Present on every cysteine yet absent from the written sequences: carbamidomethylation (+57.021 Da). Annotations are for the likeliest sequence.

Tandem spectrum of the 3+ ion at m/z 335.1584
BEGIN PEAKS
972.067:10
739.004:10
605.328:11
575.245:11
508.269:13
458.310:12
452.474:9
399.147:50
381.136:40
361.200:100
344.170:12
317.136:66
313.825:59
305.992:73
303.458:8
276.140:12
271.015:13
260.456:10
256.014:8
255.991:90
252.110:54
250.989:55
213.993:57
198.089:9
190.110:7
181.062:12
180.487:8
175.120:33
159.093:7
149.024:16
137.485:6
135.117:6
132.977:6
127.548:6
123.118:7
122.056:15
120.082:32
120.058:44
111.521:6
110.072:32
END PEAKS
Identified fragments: 175.120 is y1 +R | 361.200 is y2 +W | 508.269 is y3 +F | 605.328 is y4 +P | 252.110 is b2 +HN | 399.147 is b3 +M(ox) | 344.170 is y2-NH3 | 381.136 is b3-H2O | 313.825 is prec-CH4SO^3 | 110.072 is imm H | 120.082 is imm F | 159.093 is imm W
Best hit: HNM(ox)PFWR
Assignment confidence: confident
Mods: oxidation on M3 | Chemical formula: C46H62N14O10S | Mass error: +3.9 ppm | Matched intensity: 43% | Cleavages seen: 5 of 6 | Order not shown by the fragments: H1-N2

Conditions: The sample was prepared from Homo sapiens. The enzyme used for digestion was trypsin. The fragments were produced by HCD.